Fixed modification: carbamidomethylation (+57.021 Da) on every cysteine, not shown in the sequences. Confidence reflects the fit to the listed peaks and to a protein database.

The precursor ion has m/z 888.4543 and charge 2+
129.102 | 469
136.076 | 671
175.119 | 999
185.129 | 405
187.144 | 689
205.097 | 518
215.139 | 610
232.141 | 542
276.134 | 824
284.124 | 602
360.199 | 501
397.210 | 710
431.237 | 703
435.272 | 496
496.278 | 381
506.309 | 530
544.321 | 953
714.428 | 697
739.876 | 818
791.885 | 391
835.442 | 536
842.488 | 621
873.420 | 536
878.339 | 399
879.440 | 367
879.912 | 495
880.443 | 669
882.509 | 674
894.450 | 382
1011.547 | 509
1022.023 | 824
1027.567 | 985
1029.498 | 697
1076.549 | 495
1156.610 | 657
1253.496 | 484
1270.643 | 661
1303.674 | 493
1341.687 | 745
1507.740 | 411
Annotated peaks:
- y1, 175.12
- a2, 187.14
- b2, 215.14
- y2, 232.14
- y3, 360.20
- y4, 431.24
- y5, 544.32
- y7, 714.43
- y8, 842.49
- p-H2O++, 879.44
- y10, 1027.57
- y11, 1156.61
- y12, 1303.67
Proposed peptide: TLEEFEGQQGILAQGR (confidence 0.99)
PTMs: none
Elemental formula: C76H122N22O27
Monoisotopic mass: 1774.8850 Da
Precursor mass error: +5.1 ppm
Intensity explained: 37%
Backbone bonds with an ion: 11 of 15
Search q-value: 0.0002

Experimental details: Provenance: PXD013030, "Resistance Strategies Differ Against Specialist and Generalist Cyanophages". Sample details: organism: Synechococcus; treatment: cyanophage infection. Digestion of the proteins employed trypsin. MS instrument: Q Exactive | fragmentation: HCD.